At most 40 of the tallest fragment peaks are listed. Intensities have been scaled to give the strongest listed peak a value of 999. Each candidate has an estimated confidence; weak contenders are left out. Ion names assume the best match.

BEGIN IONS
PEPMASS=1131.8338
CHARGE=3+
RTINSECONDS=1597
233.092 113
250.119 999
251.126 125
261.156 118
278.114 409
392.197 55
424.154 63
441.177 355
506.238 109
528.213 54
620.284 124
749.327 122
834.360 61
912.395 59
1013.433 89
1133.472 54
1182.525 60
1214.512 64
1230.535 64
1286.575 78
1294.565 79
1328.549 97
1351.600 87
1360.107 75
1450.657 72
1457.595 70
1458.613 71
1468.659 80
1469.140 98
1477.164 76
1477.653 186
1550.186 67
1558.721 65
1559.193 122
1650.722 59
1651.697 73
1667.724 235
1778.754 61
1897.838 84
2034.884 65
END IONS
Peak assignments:
261.156 → y2
392.197 → y3
506.238 → y4
620.284 → y5
749.327 → y6
912.395 → y7
1013.433 → y8
1214.512 → y10
1328.549 → y11
1457.595 → y12
1667.724 → y14
834.360 → y14++
1360.107 → y23++
1477.164 → y25++
278.114 → b2
441.177 → b3
528.213 → b4
1133.472 → b9
1650.722 → y14-NH3
1778.754 → y15-NH3
1230.535 → y21-NH3++
1294.565 → y22-NH3++
1351.600 → y23-NH3++
1468.659 → y25-NH3++
1550.186 → y26-NH3++
424.154 → b3-NH3
1182.525 → b20-NH3++
250.119 → a2
1477.653 → y25++ isotope
Best candidate: NYYSFNQDTNIHTQPLENSNTYENNMNK 0.99
Formula: C144H209N41O53S | Cleavages seen: 16 of 27 | Residues the ladder does not order: N1-Y2, N6-T9, N10-Q14, P15-L16, S19-N20, N27-K28

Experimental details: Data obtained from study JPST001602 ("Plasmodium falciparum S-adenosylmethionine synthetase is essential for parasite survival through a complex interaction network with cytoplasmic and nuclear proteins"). The sample: organism: Plasmodium falciparum; strain: NF54; extract: streptavidin pull-down of biotinylated proteins; method: nanoLC-MS/MS Orbitrap Exploris 480 DDA positive mode. Proteins were digested with trypsin. Dissociation method: HCD.